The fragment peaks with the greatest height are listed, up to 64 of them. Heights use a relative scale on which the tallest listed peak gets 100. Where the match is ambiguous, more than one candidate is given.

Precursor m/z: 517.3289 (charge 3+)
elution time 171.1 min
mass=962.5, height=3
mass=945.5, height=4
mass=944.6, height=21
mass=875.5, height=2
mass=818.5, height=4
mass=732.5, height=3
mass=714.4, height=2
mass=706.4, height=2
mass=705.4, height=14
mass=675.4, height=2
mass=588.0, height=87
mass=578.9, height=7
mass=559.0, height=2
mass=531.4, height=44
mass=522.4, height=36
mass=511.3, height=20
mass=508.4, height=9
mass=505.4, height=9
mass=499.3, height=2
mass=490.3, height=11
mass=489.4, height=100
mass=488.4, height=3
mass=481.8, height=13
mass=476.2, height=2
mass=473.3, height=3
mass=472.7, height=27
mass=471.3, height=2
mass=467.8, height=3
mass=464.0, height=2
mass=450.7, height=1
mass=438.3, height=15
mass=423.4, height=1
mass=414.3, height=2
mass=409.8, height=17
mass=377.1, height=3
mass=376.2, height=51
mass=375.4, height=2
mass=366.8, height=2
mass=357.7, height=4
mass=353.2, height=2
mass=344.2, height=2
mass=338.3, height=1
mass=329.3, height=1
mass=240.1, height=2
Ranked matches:
  [TMT6plex]-VFTQLGSVLK[TMT6plex] (99%)
Modifications: a TMT 6/10/11-plex tag on the N-terminus and a TMT 6/10/11-plex tag on K10; Elemental formula: C67[13C]8H126N14[15N]2O18; Theoretical neutral mass: 1548.9645 Da; Error: +0.2 ppm; Neutral mass: 1548.965 Da
Peak annotations:
mass=962.5, height=3 b7
mass=945.5, height=4 unassigned
mass=944.6, height=21 b7-H2O
mass=875.5, height=2 b6
mass=818.5, height=4 b5
mass=732.5, height=3 y5
mass=714.4, height=2 y5-H2O
mass=706.4, height=2 b4 isotope
mass=705.4, height=14 b4
mass=675.4, height=2 y4
mass=588.0, height=87 b9++
mass=578.9, height=7 b9-H2O++
mass=559.0, height=2 unassigned
mass=531.4, height=44 b8++
mass=522.4, height=36 b8-H2O++
mass=511.3, height=20 prec-H2O+++
mass=508.4, height=9 unassigned
mass=505.4, height=9 unassigned
mass=499.3, height=2 unassigned
mass=490.3, height=11 y2 isotope
mass=489.4, height=100 y2
mass=488.4, height=3 unassigned
mass=481.8, height=13 b7++
mass=476.2, height=2 b2
mass=473.3, height=3 unassigned
mass=472.7, height=27 b7-H2O++
mass=471.3, height=2 y2-H2O
mass=467.8, height=3 unassigned
mass=464.0, height=2 unassigned
mass=450.7, height=1 unassigned
mass=438.3, height=15 b6++
mass=423.4, height=1 unassigned
mass=414.3, height=2 unassigned
mass=409.8, height=17 b5++
mass=377.1, height=3 y1 isotope
mass=376.2, height=51 y1
mass=375.4, height=2 unassigned
mass=366.8, height=2 unassigned
mass=357.7, height=4 unassigned
mass=353.2, height=2 unassigned
mass=344.2, height=2 unassigned
mass=338.3, height=1 unassigned
mass=329.3, height=1 unassigned
mass=240.1, height=2 unassigned

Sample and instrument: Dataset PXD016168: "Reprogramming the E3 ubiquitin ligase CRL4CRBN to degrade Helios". Derived from Homo sapiens. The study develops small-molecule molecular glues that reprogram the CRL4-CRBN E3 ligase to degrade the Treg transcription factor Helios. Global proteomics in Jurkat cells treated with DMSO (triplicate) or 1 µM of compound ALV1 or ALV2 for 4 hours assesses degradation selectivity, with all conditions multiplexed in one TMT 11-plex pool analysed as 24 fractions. Recorded for this sample: run type: fraction series; strain: Jurkat; material: cells; health: T-cell acute lymphoblastic leukemia cell line; time: 4 hours; tmt channels: vehicle (DMSO) x3, ALV1 1 µM, ALV2 1 µM; fraction: 6. The proteins had been digested by trypsin. For these measurements the instrument was Orbitrap Fusion Lumos and fragmentation was done by CID. Fragment tolerance: 0.5 m/z.